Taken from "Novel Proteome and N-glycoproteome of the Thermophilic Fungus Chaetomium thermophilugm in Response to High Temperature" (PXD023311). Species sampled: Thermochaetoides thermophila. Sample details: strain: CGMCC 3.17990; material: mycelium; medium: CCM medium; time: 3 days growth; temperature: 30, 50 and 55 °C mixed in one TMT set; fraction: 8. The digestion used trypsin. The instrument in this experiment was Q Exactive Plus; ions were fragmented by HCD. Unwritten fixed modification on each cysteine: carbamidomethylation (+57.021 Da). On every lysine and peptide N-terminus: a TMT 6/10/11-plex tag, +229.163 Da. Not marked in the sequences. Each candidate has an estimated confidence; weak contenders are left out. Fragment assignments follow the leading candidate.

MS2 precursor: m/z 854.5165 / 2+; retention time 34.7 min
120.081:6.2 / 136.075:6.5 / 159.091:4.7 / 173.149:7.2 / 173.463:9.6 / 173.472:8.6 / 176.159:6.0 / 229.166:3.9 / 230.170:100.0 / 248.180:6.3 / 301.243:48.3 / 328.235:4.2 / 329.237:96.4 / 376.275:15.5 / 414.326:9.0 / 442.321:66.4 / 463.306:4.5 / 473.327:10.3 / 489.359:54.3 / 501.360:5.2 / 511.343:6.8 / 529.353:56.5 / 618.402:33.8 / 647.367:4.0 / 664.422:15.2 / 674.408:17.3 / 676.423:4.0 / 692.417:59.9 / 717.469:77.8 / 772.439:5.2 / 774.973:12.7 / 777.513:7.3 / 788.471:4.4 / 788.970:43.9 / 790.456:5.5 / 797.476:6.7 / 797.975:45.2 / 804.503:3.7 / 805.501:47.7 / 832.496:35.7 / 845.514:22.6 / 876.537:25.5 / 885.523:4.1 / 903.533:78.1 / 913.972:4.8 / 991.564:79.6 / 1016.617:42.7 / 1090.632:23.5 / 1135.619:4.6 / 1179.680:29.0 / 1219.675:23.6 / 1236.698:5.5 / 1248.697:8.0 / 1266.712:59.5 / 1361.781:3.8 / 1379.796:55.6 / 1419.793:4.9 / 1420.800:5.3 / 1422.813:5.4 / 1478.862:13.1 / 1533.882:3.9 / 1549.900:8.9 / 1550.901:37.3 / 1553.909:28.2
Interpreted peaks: 136.075: imm(Y) | 230.170: tag ion | 301.243: a1 | 329.237: b1 | 414.326: a2 | 442.321: b2 | 489.359: y2 | 501.360: a3 | 511.343: b3-H2O | 529.353: b3 | 618.402: y3 | 664.422: a4 | 674.408: b4-H2O | 692.417: b4 | 717.469: y4 | 788.970: b10++ | 805.501: b5 | 832.496: y5 | 845.514: precursor-H2O++ | 876.537: b6 | 885.523: y6-H2O | 903.533: y6 | 991.564: b7 | 1016.617: y7 | 1090.632: b8 | 1179.680: y8 | 1219.675: b9 | 1248.697: y9-H2O | 1266.712: y9 | 1361.781: y10-H2O | 1379.796: y10
Leading candidate: VLSYIADVEKL
Posterior probability: 99%
Alternatives: nothing close
Calculated monoisotopic mass: 1707.0224 Da
Precursor mass error: -2.3 ppm
Explained intensity: 80%
Bonds covered: 10 of 10
From protein: Hydrolase-like protein (CTHT_0039780, G0S4D4)
Order not shown by the fragments: none